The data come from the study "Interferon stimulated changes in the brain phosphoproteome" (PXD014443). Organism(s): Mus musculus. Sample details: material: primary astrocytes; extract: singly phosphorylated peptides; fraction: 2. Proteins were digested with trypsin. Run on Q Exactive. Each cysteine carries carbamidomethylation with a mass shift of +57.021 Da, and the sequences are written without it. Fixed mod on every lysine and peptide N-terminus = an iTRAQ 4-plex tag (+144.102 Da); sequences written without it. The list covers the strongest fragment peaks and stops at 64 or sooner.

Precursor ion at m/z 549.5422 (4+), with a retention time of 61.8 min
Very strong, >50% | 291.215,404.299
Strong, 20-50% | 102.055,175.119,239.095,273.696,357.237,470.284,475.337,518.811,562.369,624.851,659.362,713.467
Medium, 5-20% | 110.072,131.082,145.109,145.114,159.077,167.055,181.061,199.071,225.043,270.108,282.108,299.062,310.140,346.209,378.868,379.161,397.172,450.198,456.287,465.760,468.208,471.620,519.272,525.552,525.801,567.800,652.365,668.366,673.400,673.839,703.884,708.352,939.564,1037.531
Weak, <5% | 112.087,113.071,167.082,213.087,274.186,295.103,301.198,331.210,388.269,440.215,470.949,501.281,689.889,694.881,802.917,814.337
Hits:
1) RKAS[+79.9663]PEPPDSAESALK | 0.99
Modified residues: phosphorylation on S4; Molecular formula: C83[13C]9H156N24[15N]3O32P; Theoretical neutral mass: 2194.1360 Da; Precursor mass error: +1.7 ppm; Bond coverage: 8 of 15; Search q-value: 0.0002; Protein's organism: Mus musculus; Observed mass: 2194.140 Da; Stretches of unproven order: R1-E6, P8-D9, S10-A11
Ions assigned:
y1 291.215
y2 404.299
immonium E 102.055
y4 562.369
b9-H3PO4^2+ 624.851
b4-H3PO4 713.467
b6-H3PO4^2+ 470.284
y3 475.337
b4-H3PO4^2+ 357.237
b7-H3PO4^2+ 518.811
int(PPD) 310.140
int(SA-CO) 131.082
b6-H3PO4 939.564
b6^2+ 519.272
tag ion 145.109
int(PPDS) 397.172
int(SA) 159.077
b9^2+ 673.839
b7^3+ 378.868
b10-H3PO4^2+ 668.366
b10-H2O^2+ 708.352
y5-H2O 673.400
y5^2+ 346.209
b11-H3PO4^2+ 703.884
b6 1037.531
int(PPDSA) 468.208
b7^2+ 567.800
y1-NH3 274.186
int(PD) 213.087
immonium R-NH3 112.087